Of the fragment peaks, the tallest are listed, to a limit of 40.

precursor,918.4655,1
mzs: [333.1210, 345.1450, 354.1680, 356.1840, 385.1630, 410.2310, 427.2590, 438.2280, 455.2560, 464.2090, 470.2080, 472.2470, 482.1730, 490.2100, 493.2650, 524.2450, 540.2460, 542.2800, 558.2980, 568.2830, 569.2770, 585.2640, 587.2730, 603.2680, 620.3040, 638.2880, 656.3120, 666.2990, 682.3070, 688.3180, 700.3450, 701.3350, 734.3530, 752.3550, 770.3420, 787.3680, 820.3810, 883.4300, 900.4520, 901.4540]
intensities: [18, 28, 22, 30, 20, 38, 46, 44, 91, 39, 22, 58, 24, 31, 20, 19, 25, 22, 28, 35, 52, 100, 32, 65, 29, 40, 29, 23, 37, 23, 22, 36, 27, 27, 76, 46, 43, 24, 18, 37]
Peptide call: LANGVMNSL (99%)
Mods: none
Formula: C38H67N11O13S
Calculated monoisotopic mass: 917.4641 Da
Intensity explained: 49%
Backbone bonds with an ion: 6 of 8
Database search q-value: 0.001
From protein: ADP-ribosylation factor GTPase-activating protein 2 (ARFGAP2, Q8N6H7)
Organism: Homo sapiens
Residues the ladder does not order: L1-A2, M6-N7
Peak annotations:
455.2560,b5
770.3420,b8-NH3
603.2680,y6-NH3
569.2770,b6-NH3
787.3680,b8
427.2590,a5
438.2280,b5-NH3
464.2090,y4
901.4540,parent-NH3
682.3070,b7-H2O
568.2830,b6-H2O
356.1840,b4
620.3040,y6
734.3530,y7
700.3450,b7
333.1210,internal-MNS
900.4520,parent-H2O

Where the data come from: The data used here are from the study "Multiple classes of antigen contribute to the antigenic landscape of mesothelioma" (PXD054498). The biological source of the sample is Homo sapiens. Conditions of this sample: material: pleural effusion cells; clinical group: epithelioid malignant pleural mesothelioma; extract: HLA class I peptides (W6/32 immunoprecipitation). Undigested sample; no protease applied. Instrument: Bruker Daltonics timsTOF series.